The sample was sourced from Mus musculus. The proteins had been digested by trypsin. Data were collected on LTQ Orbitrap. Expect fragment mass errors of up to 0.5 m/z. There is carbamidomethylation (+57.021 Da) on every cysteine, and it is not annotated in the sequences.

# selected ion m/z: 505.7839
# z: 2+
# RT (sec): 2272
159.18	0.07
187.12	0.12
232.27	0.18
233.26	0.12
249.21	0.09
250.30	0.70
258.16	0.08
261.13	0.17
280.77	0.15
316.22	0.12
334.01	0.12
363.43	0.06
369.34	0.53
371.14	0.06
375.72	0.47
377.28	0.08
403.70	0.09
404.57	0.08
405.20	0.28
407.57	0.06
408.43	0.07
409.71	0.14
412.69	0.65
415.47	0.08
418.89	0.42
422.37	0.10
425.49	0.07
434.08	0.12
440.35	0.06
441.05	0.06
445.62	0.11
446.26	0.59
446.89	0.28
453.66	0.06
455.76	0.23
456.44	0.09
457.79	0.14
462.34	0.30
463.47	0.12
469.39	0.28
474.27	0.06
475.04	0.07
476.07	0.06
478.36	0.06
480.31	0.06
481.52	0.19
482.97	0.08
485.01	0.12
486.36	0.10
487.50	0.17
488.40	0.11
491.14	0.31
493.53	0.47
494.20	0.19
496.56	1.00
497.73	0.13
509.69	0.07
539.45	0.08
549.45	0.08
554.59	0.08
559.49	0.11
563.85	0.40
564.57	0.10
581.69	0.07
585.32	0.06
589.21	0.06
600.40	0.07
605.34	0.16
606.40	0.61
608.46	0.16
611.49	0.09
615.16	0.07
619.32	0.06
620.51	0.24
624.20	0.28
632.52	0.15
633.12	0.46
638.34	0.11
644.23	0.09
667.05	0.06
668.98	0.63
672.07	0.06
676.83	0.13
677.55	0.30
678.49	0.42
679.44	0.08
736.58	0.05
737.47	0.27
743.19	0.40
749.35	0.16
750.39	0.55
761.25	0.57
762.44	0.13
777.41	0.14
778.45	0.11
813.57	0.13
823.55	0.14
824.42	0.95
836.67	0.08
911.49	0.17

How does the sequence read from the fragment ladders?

The precursor sits at m/z 505.7839 with charge 2+, so the neutral mass is 1009.553 Da.

y series (read from the C-terminus; start 19.018, water plus a proton):
y2 250.30: +231.28 = possibly A + C(+57.02) (order not shown)
y3 363.43: +113.13 = L/I
y(n) 549.45: +186.02 = possibly W, or A + D, or E + G, or S + V (order not shown)
y(n) 606.40: +56.95 = G
y(n) 677.55: +71.15 = A
y(n) 824.42: +146.87 = F
y(n) 911.49: +87.07 = S
Remainder from the last y ion to MH+: 99.07 = V

b ladder (N-terminus first), start = proton (1.007):
b(n) 187.12: +186.11 = possibly W, or A + D, or E + G, or S + V (order not shown)
b(n) 405.20: +218.08 = possibly A + F, or A + M(+15.99), or M + S (order not shown)
b(n) 462.34: +57.14 = G
b(n) 761.25: +298.91 = possibly L/I + W (order not shown)
Interval from the last b ion to the full peptide (MH+ less H2O): 231.30 = possibly A + C(+57.02) (order not shown)

Combined: VSFAG<186.02>L<231.28>. These steps give only the mass of each gap. L is written for L/I.

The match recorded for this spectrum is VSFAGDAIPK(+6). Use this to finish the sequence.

DA accounts for the 186.02 gap (calc. 186.064).
PK(+6) accounts for the 231.28 gap (calc. 231.168).
The peptide's calculated mass is 1009.554 Da.

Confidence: 99%
Marked peaks:
- 496.56: prec-H2O^2+
- 824.42: y8
- 250.30: y2
- 412.69: y8^2+
- 606.40: y6
- 761.25: b8
- 462.34: b5
- 677.55: y7
- 405.20: b4
- 232.27: y2-H2O
- 911.49: y9
- 762.44: b8 isotope
- 316.22: b3-H2O
- 187.12: b2
- 463.47: b5 isotope
- 456.44: y9^2+
- 377.28: a4
- 549.45: y5
- 159.18: a2
- 363.43: y3